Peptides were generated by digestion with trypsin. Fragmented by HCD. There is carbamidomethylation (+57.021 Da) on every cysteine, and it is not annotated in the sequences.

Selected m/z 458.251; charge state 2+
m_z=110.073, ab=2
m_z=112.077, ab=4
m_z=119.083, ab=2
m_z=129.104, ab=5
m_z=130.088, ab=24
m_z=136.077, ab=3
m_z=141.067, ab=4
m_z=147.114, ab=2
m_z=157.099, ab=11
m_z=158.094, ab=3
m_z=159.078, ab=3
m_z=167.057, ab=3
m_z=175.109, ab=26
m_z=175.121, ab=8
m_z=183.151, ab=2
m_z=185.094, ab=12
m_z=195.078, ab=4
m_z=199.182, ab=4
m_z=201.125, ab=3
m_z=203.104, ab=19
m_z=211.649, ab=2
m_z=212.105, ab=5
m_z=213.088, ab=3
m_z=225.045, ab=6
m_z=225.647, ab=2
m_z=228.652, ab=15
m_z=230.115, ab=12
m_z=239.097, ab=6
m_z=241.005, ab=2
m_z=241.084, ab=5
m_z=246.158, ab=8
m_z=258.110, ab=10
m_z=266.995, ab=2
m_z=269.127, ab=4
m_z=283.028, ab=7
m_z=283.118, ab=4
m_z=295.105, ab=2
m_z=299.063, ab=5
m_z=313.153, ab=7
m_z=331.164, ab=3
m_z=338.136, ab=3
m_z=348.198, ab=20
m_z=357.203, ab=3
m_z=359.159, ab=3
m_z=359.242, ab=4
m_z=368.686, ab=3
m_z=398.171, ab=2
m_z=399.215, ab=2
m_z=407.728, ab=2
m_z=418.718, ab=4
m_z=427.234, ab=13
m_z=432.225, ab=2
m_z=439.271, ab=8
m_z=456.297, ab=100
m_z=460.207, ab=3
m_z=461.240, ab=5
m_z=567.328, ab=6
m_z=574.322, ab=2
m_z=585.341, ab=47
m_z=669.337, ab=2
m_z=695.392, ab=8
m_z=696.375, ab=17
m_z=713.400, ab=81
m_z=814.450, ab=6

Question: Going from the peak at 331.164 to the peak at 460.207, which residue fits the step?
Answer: Taking the difference yields 129.043, in agreement with glutamate (E), residue mass 129.043.

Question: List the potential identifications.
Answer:
1. TTQEPLAR - almost certain, 99%

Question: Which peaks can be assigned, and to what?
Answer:
  456.297 y4
  713.400 y6
  585.341 y5
  175.109 a2
  348.198 y6-H2O^2
  203.104 b2
  696.375 y6-NH3
  228.652 y4^2
  230.115 TQ internal
  185.094 b2-H2O
  258.110 QE internal
  175.121 y1
  439.271 y4-NH3
  695.392 y6-H2O
  246.158 y2
  313.153 b3-H2O
  567.328 y5-H2O
  814.450 y7
  212.105 TQ-H2O internal
  359.242 y3
  331.164 b3
  460.207 b4
  158.094 y1-NH3
  359.159 TQE internal
  357.203 y6^2
  407.728 y7^2
  399.215 y7-NH3^2

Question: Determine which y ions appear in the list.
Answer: y1, y2, y3, y4, y5, y6 and y7.